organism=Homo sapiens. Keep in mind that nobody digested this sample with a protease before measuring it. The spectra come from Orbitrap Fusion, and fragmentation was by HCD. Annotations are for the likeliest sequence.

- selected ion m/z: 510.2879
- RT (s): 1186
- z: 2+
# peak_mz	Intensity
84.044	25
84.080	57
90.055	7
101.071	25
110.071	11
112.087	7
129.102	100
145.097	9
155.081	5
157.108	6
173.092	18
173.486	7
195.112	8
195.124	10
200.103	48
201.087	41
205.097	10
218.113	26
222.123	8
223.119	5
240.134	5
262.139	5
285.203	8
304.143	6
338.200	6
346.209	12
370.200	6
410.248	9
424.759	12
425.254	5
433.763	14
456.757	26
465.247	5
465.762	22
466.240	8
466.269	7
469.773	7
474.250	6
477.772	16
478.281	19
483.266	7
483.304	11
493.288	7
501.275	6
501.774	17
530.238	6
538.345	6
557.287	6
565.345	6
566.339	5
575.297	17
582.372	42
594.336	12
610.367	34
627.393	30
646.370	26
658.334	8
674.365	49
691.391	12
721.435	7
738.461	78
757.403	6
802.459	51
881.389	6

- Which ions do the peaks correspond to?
  90.055 y(1) +A | 218.113 y(2) +Q | 346.209 y(3) +K | 304.143 b(2) +RM(+15.99) | 474.250 b(4) +VA | 575.297 b(5) +T | 674.365 b(6) +V | 802.459 b(7) +K | 465.762 b(8)++ +Q | 200.103 y(2)-H2O | 201.087 y(2)-NH3 | 410.248 b(4)-CH4SO | 557.287 b(5)-H2O | 610.367 b(6)-CH4SO | 738.461 b(7)-CH4SO | 456.757 b(8)-H2O++ | 646.370 a(6) | 501.774 prec-NH3++ | 84.044 Imm-Q-NH3 | 84.080 Imm-K-NH3 | 101.071 Imm-Q | 112.087 Imm-R-NH3

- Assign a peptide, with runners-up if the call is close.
  RM(+15.99)VATVKQA
P(correct): 0.99
Other candidates: none close

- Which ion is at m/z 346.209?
  The ion observed at m/z 346.209 is y(3). It represents the last 3 residues (KQA), charge 1+.

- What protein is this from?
  Protein-lysine N-trimethyltransferase SMYD5 (SMYD5, Q6GMV2), residues 172 to 180.

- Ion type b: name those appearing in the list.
  b2, b4, b5, b6, b7 and b8.

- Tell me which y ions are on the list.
  y1, y2 and y3.